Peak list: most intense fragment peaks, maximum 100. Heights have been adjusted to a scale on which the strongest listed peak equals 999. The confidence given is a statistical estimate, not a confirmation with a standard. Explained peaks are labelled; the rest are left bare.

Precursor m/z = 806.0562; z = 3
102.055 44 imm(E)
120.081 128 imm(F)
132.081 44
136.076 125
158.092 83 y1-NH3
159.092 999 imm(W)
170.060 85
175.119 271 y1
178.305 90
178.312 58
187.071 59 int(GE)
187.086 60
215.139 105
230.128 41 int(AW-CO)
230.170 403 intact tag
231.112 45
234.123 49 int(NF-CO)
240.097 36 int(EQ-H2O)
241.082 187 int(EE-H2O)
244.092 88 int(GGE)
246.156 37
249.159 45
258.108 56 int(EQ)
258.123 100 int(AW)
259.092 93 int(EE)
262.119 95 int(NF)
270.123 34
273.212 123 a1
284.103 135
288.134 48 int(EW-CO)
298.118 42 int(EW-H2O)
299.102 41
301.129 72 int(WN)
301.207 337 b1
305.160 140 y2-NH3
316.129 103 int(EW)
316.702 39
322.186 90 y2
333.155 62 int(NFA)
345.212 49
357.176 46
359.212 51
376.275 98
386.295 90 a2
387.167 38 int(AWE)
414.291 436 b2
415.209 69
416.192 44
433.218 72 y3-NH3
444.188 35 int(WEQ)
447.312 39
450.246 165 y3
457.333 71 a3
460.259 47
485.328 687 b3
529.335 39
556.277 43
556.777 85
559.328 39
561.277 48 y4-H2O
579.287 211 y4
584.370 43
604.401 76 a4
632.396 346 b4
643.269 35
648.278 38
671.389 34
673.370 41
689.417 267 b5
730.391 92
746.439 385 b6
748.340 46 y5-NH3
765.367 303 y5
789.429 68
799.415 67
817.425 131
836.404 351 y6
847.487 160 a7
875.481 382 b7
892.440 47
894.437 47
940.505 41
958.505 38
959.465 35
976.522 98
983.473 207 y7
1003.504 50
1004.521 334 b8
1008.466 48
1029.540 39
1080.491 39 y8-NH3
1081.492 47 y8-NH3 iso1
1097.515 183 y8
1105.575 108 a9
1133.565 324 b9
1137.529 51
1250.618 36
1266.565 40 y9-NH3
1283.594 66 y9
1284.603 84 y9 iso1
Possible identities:
  [+229.1629]-AIAFGGEEEWNFAWEQFR | 0.99
Modified residues: a TMT 6/10/11-plex tag on the N-terminus
Calculated monoisotopic mass: 2415.1487 Da
Precursor error: -0.8 ppm
Explained intensity: 78%
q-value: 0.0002
Protein's organism: Mus musculus
Precursor neutral mass: 2415.147 Da
Termini: one end was not made by the enzyme

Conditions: The sample comes from Mus musculus. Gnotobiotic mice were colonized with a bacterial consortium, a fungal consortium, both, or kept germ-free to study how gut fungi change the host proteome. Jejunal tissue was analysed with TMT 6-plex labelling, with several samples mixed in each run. Conditions of this sample: material: jejunal tissue. Enzyme used for proteolysis: trypsin. Setup: Orbitrap Fusion Lumos, HCD.